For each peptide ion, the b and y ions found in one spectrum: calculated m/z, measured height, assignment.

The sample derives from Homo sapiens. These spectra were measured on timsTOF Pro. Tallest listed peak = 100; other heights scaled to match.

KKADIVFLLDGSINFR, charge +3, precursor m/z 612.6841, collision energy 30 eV
275.161 ... 74 = y4(2+) / 443.261 ... 62 = b4 / 461.243 ... 76 = y8(2+)
549.314 ... 59 = y4 / 556.345 ... 47 = b5 / 591.319 ... 65 = y10(2+)
636.346 ... 83 = y5 / 644.369 ... 44 = b12(2+) / 655.414 ... 34 = b6
693.368 ... 64 = y6 / 790.428 ... 23 = y14(2+) / 802.482 ... 100 = b7
808.395 ... 84 = y7 / 915.566 ... 74 = b8 / 921.479 ... 37 = y8
1028.650 ... 49 = b9 / 1034.563 ... 55 = y9 / 1200.699 ... 35 = b11

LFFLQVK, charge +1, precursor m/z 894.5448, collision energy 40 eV
408.228 ... 83 = b3 / 487.324 ... 99 = y4 / 634.392 ... 100 = y5
649.371 ... 62 = b5 / 748.439 ... 78 = b6

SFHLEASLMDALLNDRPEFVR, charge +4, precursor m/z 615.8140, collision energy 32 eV
343.169 ... 18 = b6(2+) / 372.167 ... 26 = b3 / 402.230 ... 62 = y6(2+)
485.251 ... 25 = b4 / 516.765 ... 54 = y8(2+) / 573.307 ... 100 = y9(2+)
614.293 ... 39 = b5 / 629.849 ... 64 = y10(2+) / 647.351 ... 61 = y5
665.367 ... 44 = y11(2+) / 685.330 ... 27 = b6 / 722.881 ... 43 = y12(2+)
772.362 ... 68 = b7 / 788.401 ... 56 = y13(2+) / 803.452 ... 66 = y6
885.446 ... 44 = b8 / 918.479 ... 42 = y7 / 1131.514 ... 44 = b10

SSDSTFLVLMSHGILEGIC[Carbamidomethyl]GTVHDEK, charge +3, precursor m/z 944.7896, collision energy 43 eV
276.155 ... 76 = y2 / 377.130 ... 51 = b4 / 478.178 ... 33 = b5
528.241 ... 62 = y4 / 529.750 ... 96 = y9(2+) / 625.246 ... 43 = b6
627.310 ... 46 = y5 / 738.330 ... 31 = b7 / 785.379 ... 75 = y7
837.399 ... 40 = b8 / 876.423 ... 68 = y16(2+) / 941.943 ... 52 = y17(2+)
945.409 ... 44 = y8 / 950.483 ... 83 = b9 / 998.485 ... 100 = y18(2+)
1048.019 ... 68 = y19(2+) / 1058.494 ... 46 = y9 / 1081.523 ... 71 = b10
1104.561 ... 31 = y20(2+) / 1115.515 ... 33 = y10 / 1178.095 ... 59 = y21(2+)
1228.619 ... 64 = y22(2+) / 1279.107 ... 49 = b24(2+) / 1329.649 ... 36 = y24(2+)
1357.642 ... 32 = y12 / 1373.165 ... 24 = y25(2+) / 1475.720 ... 66 = b14